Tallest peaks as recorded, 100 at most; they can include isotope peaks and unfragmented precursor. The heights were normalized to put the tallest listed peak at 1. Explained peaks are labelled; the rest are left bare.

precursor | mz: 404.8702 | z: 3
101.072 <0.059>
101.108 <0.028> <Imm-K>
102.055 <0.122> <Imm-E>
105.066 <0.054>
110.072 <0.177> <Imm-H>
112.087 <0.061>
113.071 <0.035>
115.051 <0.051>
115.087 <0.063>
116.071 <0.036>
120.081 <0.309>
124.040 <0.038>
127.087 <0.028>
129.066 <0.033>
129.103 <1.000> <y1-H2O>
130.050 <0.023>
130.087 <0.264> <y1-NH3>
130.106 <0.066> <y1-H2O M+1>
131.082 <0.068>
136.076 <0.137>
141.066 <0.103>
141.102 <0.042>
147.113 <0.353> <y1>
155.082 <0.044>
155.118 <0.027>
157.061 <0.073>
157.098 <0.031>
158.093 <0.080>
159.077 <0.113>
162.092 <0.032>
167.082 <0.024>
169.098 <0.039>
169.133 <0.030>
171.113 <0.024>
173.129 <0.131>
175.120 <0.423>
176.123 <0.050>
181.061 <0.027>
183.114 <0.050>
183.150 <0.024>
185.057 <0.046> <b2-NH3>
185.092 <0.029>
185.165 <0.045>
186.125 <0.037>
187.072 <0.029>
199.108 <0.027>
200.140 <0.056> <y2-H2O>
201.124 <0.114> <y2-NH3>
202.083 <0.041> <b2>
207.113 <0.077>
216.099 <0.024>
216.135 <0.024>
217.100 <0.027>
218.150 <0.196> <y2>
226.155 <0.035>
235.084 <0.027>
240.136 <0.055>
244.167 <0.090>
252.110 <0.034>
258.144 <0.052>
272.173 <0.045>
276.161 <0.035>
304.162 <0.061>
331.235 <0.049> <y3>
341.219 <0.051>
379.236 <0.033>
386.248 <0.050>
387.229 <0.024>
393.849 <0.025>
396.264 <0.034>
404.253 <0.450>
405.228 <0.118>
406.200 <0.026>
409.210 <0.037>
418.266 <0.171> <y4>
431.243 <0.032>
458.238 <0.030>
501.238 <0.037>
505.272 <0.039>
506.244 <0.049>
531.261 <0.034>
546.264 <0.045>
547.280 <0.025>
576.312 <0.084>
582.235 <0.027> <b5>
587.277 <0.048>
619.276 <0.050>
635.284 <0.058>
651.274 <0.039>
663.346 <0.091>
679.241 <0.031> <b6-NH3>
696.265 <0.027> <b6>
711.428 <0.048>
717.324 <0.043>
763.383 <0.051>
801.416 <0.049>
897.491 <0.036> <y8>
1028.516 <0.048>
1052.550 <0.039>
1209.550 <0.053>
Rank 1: SNNHENVSLAK
Conf.: almost certain, 99%
Formula: C49H81N17O19 | Calculated mass: 1211.5895 Da | Precursor mass error: -0.6 ppm | Backbone bonds with an ion: 8 of 10 | Observed mass: 1211.589 Da | Residues the ladder does not order: S1-N2, H4-E5

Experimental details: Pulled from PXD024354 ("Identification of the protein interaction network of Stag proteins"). The material is from Homo sapiens. Recorded for this sample: strain: HCT116 RAD21-mAID-mClover OsTIR1; material: chromatin-bound protein immunoprecipitate. Digest: trypsin. Instrument = Q Exactive. Fragment peaks have been charge-reduced to 1+ wherever their charge could be determined.